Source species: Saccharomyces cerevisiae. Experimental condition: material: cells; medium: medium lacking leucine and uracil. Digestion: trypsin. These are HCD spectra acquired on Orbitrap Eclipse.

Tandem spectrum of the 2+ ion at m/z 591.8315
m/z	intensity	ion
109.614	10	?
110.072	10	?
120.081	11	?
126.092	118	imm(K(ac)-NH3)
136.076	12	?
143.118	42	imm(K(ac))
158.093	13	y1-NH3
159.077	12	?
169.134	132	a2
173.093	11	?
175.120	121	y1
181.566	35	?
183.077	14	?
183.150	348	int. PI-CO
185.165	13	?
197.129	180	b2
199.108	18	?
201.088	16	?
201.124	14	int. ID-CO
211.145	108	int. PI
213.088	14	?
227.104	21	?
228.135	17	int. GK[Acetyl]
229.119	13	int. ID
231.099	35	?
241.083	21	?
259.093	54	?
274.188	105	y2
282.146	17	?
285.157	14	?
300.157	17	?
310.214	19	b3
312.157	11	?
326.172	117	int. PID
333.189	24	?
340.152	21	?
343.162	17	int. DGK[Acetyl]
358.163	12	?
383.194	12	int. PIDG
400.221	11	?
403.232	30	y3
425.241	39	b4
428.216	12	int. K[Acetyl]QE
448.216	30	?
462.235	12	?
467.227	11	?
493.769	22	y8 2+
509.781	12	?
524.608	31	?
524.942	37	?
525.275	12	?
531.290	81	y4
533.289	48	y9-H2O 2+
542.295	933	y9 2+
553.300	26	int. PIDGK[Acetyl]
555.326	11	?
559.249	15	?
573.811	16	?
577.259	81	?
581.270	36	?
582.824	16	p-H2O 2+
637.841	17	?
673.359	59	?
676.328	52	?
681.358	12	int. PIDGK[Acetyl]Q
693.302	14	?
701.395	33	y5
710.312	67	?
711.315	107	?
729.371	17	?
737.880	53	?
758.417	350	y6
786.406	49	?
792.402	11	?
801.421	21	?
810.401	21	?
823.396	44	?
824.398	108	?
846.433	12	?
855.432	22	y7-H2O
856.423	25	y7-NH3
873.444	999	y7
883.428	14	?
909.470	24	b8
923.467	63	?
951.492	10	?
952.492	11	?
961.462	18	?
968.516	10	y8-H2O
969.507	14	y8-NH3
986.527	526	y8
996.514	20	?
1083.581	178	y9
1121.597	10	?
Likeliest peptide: VPIDGK[Acetyl]QEVR, 99%
Modifications: acetylation on K6 | Monoisotopic mass: 1181.6404 Da | Explained intensity: 76% | Taxon: Saccharomyces cerevisiae | Neutral mass: 1181.648 Da
Likely interfering peptide: EEVIENYER/2 at m/z 590.78, with 259.093 = b2, 358.163 = b3, 467.227 = y3, 581.270 = y4, 710.312 = y5, 823.396 = y6